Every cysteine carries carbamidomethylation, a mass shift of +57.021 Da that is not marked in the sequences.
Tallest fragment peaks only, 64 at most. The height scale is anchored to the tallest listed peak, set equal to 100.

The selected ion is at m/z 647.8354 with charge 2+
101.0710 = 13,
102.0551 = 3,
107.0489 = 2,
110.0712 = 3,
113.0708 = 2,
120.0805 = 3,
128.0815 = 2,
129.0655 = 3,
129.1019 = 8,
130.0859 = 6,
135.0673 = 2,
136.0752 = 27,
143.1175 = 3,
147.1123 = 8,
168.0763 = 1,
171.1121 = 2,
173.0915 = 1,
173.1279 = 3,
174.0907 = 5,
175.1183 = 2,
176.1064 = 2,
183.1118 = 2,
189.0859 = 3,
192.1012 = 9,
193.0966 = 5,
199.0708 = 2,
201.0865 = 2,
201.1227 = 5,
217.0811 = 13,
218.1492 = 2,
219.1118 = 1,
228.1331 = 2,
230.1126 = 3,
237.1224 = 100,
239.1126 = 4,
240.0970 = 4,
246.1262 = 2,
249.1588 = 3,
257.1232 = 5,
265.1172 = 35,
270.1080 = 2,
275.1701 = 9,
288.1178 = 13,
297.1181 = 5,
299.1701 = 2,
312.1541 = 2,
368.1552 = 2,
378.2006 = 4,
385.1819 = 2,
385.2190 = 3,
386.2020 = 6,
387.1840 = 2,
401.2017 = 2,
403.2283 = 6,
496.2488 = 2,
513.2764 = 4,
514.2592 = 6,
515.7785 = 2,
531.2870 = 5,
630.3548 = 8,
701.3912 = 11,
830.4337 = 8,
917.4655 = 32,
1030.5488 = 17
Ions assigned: y1 +K at 147.11, y2 +A at 218.15, y3 +G at 275.17, y4 +Q at 403.23, y5 +Q at 531.29, y6 +V at 630.35, y7 +A at 701.39, y8 +E at 830.43, y9 +S at 917.47, y10 +I at 1030.55, y10++ at 515.78, b2 +TY at 265.12, b3 +I at 378.20, y1-H2O at 129.10, y1-NH3 at 130.09, y2-NH3 at 201.12, y4-H2O at 385.22, y4-NH3 at 386.20, y5-NH3 at 514.26, a2 at 237.12, internal GA at 129.07, internal AV-CO at 143.12, internal AV at 171.11, internal EA-CO at 173.09, internal SE-CO at 189.09, internal SE-H2O at 199.07, internal EA at 201.09, internal SE at 217.08, internal VQ at 228.13, internal QQ at 257.12, internal SEA-H2O at 270.11, internal SEA at 288.12, internal AVQ at 299.17, internal QQGA at 385.18, internal SEAV at 387.18, internal ISEA at 401.20, immonium Q at 101.07, immonium E at 102.06, immonium Y at 136.08
Candidate: TYISEAVQQGAK
Probability: 99%
Modified residues: none | Formula: C56H91N15O20 | Calculated mass: 1293.6565 Da | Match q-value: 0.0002 | Order not fixed by the main ion series: T1-Y2

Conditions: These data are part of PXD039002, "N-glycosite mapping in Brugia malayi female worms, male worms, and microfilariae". The material is from Brugia malayi. Worm lysis in SDS/DTT, FASP trypsin digestion, optional Fbs1-GYR N-glycopeptide enrichment, PNGase F deglycosylation in 18O water; nanoLC C18 (Aurora 25 cm) 180 min gradient, Q Exactive, top-10 stepped-energy HCD, technical triplicates. Experimental condition: material: microfilariae; time: microfilariae; treatment: PNGase F deglycosylation in 18O water; extract: total tryptic peptides (no enrichment). Protease used: trypsin. Spectra from Q Exactive, fragmentation method HCD.